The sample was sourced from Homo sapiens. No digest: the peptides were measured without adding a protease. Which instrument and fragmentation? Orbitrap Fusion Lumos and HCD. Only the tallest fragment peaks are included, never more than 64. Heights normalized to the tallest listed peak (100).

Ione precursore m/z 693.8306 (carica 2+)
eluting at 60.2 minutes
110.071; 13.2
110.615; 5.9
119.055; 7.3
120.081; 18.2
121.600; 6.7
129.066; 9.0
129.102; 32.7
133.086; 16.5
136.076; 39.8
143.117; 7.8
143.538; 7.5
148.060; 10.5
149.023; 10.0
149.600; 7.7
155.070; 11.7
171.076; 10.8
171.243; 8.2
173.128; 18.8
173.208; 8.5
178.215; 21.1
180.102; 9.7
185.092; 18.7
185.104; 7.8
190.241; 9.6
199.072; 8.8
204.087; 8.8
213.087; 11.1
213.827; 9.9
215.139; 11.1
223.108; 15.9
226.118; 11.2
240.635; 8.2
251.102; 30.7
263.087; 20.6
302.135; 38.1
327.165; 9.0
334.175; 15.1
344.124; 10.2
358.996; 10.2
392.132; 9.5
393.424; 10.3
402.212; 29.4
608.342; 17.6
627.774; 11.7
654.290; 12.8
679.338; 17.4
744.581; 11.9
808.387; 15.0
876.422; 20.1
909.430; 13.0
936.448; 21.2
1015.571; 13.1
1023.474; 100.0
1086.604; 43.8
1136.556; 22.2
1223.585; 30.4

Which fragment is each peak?
148.06	y1
263.09	y2
679.34	y5
808.39	y6
936.45	y7
1023.47	y8
1136.56	y9
1223.59	y10
251.10	b2
223.11	a2
120.08	imm F
136.08	imm Y

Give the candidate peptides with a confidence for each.
YSISQERFLDE
Probability: 0.99

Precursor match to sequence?
The mass error is +0.2 ppm, as the calculated m/z is 693.8304.

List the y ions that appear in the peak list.
y1, y2, y5, y6, y7, y8, y9 and y10.

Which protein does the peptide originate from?
Cytochrome c oxidase assembly factor 3 homolog, mitochondrial (COA3, Q9Y2R0), residues 77 to 87.

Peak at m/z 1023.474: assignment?
m/z 1023.474 corresponds to y8, i.e. the last 8 residues (SQERFLDE), charge 1+.